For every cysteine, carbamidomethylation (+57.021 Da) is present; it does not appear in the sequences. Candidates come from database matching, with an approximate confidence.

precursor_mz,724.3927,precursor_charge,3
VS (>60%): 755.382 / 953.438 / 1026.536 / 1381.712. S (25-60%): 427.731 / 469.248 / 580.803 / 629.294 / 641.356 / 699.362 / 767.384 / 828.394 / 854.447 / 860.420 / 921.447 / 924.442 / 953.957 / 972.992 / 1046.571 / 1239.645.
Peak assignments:
  1046.571 y(10)
  755.382 b(7)
  854.447 b(8) +V
  427.731 b(8)(2+)
  1026.536 b(10) +TA
  1239.645 b(12) +VN
  1381.712 b(14) +AA
  469.248 b(9)-18(2+)
Proposed peptide: RINGEANVTAVNAAKDFGVPK
How sure: high
Alternatives: -
Modifications: none
Chemical formula: C94H155N29O30
Bonds covered: 6 of 20
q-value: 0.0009
Measured neutral mass: 2170.156 Da

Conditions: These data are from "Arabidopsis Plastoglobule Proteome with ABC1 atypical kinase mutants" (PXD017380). The material is from Arabidopsis thaliana. Sample conditions: strain: Col-0; time: 2.5 weeks growth; medium: soil, 16 hour photoperiod. Proteins were proteolysed with trypsin. Acquisition was done on Q Exactive.